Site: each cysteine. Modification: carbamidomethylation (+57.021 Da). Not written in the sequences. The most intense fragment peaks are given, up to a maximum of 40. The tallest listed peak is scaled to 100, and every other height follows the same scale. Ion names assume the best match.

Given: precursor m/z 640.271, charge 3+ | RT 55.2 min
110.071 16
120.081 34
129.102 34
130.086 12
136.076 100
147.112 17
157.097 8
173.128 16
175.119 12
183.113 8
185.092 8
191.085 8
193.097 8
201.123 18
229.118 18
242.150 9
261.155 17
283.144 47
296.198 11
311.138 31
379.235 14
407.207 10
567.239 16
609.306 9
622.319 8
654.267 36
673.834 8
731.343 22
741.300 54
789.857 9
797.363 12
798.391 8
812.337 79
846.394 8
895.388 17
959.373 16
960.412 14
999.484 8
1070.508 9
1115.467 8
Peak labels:
120.081  F immonium
136.076  Y immonium
175.119  y1+
242.150  int(LQ)
283.144  a2+
311.138  b2+
407.207  y3+
567.239  y4+
609.306  b5+
654.267  y5+
741.300  y6+
797.363  b7+
812.337  y7+
959.373  y8+
Peptide matches:
#1 YFLQGMGYM(+15.99)ASSCMTR - 99%
Formula: C81H123N21O25S4
Bond coverage: 10 of 15
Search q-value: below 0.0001
Observed mass: 1917.791 Da

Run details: Organisms in this study: Homo sapiens and Mus musculus. Sample conditions: strain: C57BL/6; material: cerebellum; genotype: Sacs knockout; extract: whole tissue lysate (8 M urea); method: Orbitrap Exploris 480. Digestion of the proteins employed trypsin. Fragmentation = HCD.